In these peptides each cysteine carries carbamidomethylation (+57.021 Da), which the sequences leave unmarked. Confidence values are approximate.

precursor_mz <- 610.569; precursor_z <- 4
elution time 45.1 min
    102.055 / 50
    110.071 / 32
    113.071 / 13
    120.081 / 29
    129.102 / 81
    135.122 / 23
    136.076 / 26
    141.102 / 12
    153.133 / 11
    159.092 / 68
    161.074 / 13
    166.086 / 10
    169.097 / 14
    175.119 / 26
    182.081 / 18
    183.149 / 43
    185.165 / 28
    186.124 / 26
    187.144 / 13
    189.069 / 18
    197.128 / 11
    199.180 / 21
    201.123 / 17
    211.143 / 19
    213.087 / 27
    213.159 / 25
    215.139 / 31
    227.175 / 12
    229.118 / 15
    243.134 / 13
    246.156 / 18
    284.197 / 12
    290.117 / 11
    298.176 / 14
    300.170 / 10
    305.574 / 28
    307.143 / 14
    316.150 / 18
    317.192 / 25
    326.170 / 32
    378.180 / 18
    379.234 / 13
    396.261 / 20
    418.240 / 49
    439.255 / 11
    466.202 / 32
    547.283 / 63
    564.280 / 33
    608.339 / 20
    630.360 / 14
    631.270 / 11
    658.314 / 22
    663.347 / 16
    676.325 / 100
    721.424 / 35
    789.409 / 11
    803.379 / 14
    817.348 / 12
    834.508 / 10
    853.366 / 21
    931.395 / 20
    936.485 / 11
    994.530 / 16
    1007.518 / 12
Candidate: GKPIPDIIWSKDGNELEETAAR - 0.99
Formula: C107H171N29O36
Matched intensity: 42%
Bonds covered: 12 of 21
Protein's organism: Mus musculus
Precursor neutral mass: 2438.247 Da
Order not shown by the fragments: G1-K2, P3-I4, P5-D6, W9-E15
Interpreted peaks: 175.119: y1 | 246.156: y2 | 317.192: y3 | 418.240: y4 | 547.283: y5 | 676.325: y6 | 789.409: y7 | 803.379: y14 2+ | 186.124: b2 | 396.261: b4 | 608.339: b6 | 721.424: b7 | 834.508: b8 | 658.314: y6-H2O | 169.097: b2-NH3 | 379.234: b4-NH3 | 326.170: internal IPD | 439.255: internal IPDI | 102.055: immonium E | 159.092: immonium W

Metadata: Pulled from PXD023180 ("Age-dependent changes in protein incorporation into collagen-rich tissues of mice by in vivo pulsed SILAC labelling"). The sample is from Mus musculus. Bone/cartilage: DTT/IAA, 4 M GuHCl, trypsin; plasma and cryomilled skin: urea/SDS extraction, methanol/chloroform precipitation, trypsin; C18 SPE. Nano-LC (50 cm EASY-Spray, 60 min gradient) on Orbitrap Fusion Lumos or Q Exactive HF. Experimental condition: treatment: pulsed SILAC heavy lysine diet. The digestion used trypsin. Fragmentation used: HCD.